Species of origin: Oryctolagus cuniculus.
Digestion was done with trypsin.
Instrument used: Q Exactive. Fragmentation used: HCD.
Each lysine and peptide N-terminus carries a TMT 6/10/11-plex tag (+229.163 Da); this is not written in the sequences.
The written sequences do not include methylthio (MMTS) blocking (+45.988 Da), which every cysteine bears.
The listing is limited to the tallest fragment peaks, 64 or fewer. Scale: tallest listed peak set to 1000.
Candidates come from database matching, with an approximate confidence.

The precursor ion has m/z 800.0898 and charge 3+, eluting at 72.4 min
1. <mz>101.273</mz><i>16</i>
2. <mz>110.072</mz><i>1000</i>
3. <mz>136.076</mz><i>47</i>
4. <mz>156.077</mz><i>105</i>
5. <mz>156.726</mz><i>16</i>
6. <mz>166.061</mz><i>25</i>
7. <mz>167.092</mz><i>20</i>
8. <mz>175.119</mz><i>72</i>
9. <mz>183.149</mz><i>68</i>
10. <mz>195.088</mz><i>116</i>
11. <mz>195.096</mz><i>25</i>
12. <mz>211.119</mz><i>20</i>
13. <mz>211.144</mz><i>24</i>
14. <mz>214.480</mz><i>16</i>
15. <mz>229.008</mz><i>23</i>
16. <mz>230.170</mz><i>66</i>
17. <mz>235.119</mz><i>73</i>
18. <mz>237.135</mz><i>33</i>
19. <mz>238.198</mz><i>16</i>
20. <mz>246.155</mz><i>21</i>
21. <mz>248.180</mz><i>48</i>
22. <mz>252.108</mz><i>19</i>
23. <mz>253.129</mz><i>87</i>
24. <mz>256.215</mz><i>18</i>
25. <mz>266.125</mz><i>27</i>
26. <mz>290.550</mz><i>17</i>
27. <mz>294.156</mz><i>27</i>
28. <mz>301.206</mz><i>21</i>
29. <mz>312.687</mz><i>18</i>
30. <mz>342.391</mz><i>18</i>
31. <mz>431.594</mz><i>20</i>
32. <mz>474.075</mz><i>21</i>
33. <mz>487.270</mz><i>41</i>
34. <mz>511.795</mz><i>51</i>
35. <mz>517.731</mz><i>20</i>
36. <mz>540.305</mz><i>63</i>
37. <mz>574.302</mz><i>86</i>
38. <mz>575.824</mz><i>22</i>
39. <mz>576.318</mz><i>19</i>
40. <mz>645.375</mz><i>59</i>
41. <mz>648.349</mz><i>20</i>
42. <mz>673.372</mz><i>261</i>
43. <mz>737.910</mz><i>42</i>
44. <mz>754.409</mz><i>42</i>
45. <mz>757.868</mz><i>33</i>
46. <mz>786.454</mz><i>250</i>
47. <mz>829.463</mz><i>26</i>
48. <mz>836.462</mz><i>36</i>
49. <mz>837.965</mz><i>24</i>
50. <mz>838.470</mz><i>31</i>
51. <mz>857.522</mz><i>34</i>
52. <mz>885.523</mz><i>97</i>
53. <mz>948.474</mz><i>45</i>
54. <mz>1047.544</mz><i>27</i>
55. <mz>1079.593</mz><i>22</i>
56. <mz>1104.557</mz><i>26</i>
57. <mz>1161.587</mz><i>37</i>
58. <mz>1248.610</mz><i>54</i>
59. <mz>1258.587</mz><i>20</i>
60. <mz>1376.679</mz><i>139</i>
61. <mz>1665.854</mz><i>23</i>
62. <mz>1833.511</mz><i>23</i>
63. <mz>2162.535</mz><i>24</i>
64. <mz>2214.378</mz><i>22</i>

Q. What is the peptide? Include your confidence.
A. AGESVLVHGASGGVGLAACQIAR (99%)

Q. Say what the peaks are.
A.
y1 175.119
y2 246.155
y9 948.474
y10 1047.544
y11 1104.557
y12 1161.587
y13 1248.610
y15 1376.679
b1 301.206
b3 487.270
b4 574.302
b5 673.372
b6 786.454
b7 885.523
b8(2+) 511.795
b9 1079.593
b9(2+) 540.305
b10(2+) 575.824
b15(2+) 754.409
a5 645.375
int(HG-CO) 167.092
int(HG) 195.088
int(VH) 237.135
int(HGA) 266.125
int(VHG) 294.156
immonium H 110.072
cleaved tag 230.170

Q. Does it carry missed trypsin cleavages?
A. No.

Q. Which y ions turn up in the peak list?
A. y1, y2, y9, y10, y11, y12, y13 and y15.

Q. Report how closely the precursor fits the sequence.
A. From the calculated m/z, 800.0893, an error of +0.7 ppm follows.